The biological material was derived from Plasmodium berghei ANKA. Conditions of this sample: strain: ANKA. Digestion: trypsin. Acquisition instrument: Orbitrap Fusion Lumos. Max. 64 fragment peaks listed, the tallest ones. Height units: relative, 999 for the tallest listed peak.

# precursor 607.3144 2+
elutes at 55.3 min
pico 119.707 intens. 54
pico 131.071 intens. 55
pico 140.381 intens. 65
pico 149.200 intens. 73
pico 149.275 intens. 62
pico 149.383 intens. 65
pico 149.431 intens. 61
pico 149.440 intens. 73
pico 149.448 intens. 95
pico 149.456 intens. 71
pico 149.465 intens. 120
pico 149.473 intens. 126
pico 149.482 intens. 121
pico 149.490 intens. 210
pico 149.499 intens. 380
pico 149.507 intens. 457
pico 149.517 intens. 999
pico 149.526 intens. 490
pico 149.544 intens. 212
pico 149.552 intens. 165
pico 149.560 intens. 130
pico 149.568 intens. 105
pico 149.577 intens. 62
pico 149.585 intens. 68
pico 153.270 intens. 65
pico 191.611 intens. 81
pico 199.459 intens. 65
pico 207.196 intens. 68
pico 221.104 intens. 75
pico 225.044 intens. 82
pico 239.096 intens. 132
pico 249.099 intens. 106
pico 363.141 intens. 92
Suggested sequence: (-17.03)-QHNYIVDLTK - 0.60
Neutral mass: 1212.614 Da
Interpreted peaks:
m/z 249.099: b2
m/z 363.141: b3
m/z 221.104: a2